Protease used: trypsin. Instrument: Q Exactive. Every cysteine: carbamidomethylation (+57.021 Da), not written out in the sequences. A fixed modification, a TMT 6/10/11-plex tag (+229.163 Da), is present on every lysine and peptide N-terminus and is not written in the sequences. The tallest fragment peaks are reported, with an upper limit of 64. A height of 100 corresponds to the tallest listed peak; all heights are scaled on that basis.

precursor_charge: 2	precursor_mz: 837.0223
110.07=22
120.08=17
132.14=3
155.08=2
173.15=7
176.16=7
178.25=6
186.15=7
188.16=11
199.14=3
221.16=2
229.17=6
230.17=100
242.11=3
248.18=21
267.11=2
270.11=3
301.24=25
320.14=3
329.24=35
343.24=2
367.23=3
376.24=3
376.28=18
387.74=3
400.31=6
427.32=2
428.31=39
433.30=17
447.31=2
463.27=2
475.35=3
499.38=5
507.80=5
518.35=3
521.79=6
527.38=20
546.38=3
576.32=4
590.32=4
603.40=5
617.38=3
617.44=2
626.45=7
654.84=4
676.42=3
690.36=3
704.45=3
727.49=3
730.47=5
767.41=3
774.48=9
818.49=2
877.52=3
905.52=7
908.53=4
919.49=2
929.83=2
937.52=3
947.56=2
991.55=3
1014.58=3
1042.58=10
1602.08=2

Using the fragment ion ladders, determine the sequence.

With a charge of 2+, the precursor at m/z 837.0223 amounts to 1672.030 Da as a neutral molecule.

The y ions, taken from the C-terminus, build up from water plus a proton (19.018):
y1 376.28: +357.26 = K(+229.16)
y2 433.30: +57.02 = G
y3 546.38: +113.08 = L/I
y4 603.40: +57.02 = G
y5 704.45: +101.05 = T
y6 818.49: +114.04 = N
Intact peptide (MH+) less the final y ion: 854.55 = a stretch of undetermined residues

b series | from N-terminus | start H+ (1.007):
b1 329.24: +328.23 = V with the terminal +229.16
b2 428.31: +99.07 = V
b3 527.38: +99.07 = V
b4 626.45: +99.07 = V
b5 727.49: +101.04 = T

From b 727.49, y 818.49 and the neutral mass: 128.06 = a gap that may be Q, or A + G (this step gives no order)

These singly charged ions give only part of the sequence: VVVVT[gap 128.06]NTGLGK. Leu and Ile weigh the same, so both are written L.

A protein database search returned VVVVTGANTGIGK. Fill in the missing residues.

The gap of 128.06 is GA, calculated 128.059.
Total: 1672.029 Da calculated, 1672.030 Da from the precursor.

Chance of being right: 99%
Interpreted peaks:
376.28	y1+
433.30	y2+
546.38	y3+
603.40	y4+
704.45	y5+
818.49	y6+
329.24	b1+
428.31	b2+
527.38	b3+
626.45	b4+
727.49	b5+
301.24	a1+
400.31	a2+
499.38	a3+
230.17	whole tag